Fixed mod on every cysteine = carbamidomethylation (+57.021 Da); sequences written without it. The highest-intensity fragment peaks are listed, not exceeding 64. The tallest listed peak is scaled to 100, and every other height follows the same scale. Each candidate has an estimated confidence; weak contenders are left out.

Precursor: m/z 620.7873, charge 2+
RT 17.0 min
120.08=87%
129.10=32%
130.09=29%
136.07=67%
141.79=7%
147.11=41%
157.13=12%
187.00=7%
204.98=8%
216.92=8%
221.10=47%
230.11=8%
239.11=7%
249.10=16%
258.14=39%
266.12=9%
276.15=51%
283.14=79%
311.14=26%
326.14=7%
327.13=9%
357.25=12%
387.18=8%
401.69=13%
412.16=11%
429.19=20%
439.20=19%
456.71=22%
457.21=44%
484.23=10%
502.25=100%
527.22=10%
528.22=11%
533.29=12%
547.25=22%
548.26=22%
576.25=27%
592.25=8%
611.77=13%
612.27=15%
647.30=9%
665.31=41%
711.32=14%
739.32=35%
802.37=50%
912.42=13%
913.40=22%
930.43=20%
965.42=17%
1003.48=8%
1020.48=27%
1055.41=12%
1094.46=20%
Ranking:
1. FYQHYPEEK - 0.99
Calculated mass: 1239.5560 Da
Precursor mass error: +3.2 ppm
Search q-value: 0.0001
Protein match: AP complex mu/sigma subunit domain-containing protein (aps-3, Q8T874)
Residues: 19-27
Order not fixed by the main ion series: P6-E7
Fragment ions: 147.11 y1+ | 276.15 y2+ | 502.25 y4+ | 665.31 y5+ | 802.37 y6+ | 401.69 y6++ | 930.43 y7+ | 547.25 y8++ | 311.14 b2+ | 439.20 b3+ | 576.25 b4+ | 739.32 b5+ | 965.42 b7+ | 1094.46 b8+ | 129.10 y1-H2O+ | 130.09 y1-NH3+ | 258.14 y2-H2O+ | 387.18 y3-H2O+ | 484.23 y4-H2O+ | 647.30 y5-H2O+ | 912.42 y7-H2O+ | 913.40 y7-NH3+ | 456.71 y7-H2O++ | 457.21 y7-NH3++ | 283.14 a2+ | 548.26 a4+ | 711.32 a5+ | 612.27 p-NH3++ | 266.12 internal QH | 429.19 internal YQH | 527.22 internal HYPE | 592.25 internal YQHY | 120.08 imm(F) | 136.07 imm(Y)

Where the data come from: Derived from Caenorhabditis elegans. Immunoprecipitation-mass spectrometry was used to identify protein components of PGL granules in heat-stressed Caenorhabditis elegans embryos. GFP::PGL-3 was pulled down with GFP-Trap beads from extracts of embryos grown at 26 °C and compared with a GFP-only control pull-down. Sample details: material: embryos; treatment: heat stress (26 °C); extract: GFP-Trap immunoprecipitation. The digest was prepared with trypsin. Data were collected with HCD fragmentation on Orbitrap Exploris 480.